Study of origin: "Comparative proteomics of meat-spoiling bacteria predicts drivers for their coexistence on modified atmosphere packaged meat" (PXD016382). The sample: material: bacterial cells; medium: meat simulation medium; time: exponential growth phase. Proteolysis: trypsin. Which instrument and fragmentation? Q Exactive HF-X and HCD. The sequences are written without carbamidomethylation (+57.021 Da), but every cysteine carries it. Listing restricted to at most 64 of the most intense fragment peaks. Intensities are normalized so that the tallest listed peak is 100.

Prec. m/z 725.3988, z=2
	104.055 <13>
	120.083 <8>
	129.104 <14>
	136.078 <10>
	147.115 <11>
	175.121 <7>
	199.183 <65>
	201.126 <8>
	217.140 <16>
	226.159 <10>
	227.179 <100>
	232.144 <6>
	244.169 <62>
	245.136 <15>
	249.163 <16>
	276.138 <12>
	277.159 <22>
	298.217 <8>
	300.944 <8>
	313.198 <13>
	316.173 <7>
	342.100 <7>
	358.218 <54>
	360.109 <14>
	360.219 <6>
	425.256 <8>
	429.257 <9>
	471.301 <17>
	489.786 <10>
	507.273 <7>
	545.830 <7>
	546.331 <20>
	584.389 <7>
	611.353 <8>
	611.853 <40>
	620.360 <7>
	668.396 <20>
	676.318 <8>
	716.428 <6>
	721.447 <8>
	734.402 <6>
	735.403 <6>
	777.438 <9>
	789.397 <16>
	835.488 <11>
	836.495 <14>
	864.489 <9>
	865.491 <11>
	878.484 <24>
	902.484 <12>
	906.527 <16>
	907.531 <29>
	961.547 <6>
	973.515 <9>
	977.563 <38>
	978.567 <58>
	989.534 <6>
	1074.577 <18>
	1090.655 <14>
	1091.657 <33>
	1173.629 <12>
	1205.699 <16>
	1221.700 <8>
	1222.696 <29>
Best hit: YLVTAIIQSNDGR, probability 90%
Mods: none; Chemical formula: C63H104N18O21; Calculated mass: 1448.7623 Da; Error: +14.3 ppm; Intensity explained: 17%; Source protein: Adenine DNA glycosylase (mutY, A0A2X0S7G7); Protein positions: 238-250; Taxon: Brochothrix thermosphacta; Observed mass: 1448.783 Da; Residues the ladder does not order: Y1-L2, Q8-D11
Ion assignments:
* 136.078 = imm. Y
* 175.121 = y(1)
* 232.144 = y(2)
* 249.163 = a(2)
* 277.159 = b(2)
* 358.218 = b(3)-H2O
* 676.318 = y(6)
* 789.397 = y(7)
* 902.484 = y(8)
* 973.515 = y(9)
* 1074.577 = y(10)
* 1173.629 = y(11)
Likely also present: ILMLAANHILNPK, 2+, precursor 724.44. Ions: y(1) 147.115, b(2) 227.179, y(2) 244.169, y(4) 471.301, y(5) 584.389, y(6) 721.447, y(7) 835.488, b(8) 864.489, y(8) 906.527, y(9) 977.563, b(10) 1090.655, y(11) 1221.700